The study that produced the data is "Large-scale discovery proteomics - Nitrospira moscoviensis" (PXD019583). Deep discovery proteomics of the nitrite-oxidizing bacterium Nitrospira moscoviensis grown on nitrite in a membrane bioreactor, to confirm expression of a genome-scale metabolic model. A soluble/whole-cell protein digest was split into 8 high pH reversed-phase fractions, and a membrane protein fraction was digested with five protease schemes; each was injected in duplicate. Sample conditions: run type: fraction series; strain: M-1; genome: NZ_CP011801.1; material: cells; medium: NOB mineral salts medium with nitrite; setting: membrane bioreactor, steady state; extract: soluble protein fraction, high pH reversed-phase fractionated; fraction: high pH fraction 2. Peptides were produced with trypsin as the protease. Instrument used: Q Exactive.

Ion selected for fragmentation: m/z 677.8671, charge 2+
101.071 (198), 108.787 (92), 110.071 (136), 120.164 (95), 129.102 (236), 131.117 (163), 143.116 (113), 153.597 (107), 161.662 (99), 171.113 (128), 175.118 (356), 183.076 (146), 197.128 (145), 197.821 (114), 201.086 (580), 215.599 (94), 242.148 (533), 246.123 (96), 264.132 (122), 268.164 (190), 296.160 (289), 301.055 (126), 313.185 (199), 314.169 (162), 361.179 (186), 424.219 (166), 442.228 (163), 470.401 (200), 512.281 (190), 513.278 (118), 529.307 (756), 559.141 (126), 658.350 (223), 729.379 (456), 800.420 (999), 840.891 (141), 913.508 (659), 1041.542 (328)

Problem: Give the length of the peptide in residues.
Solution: 13 residues long.

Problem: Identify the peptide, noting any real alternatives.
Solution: EALQIAAEPVGTR 99%

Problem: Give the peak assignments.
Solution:
101.071	imm. Q
175.118	y1
183.076	b2-H2O
197.128	internal PV
201.086	b2
242.148	internal LQ
296.160	b3-H2O
313.185	internal ALQ
314.169	b3
424.219	b4-H2O
442.228	b4
512.281	y5-NH3
529.307	y5
658.350	y6
800.420	y8
913.508	y9

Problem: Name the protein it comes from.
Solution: histidine kinase (NITMOv2_3002, A0A0K2GFP7), residues 85 to 97.

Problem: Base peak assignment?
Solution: Identity of m/z 800.420: y8 - the last 8 residues (AAEPVGTR), charge 1+.

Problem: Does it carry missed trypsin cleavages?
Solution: No.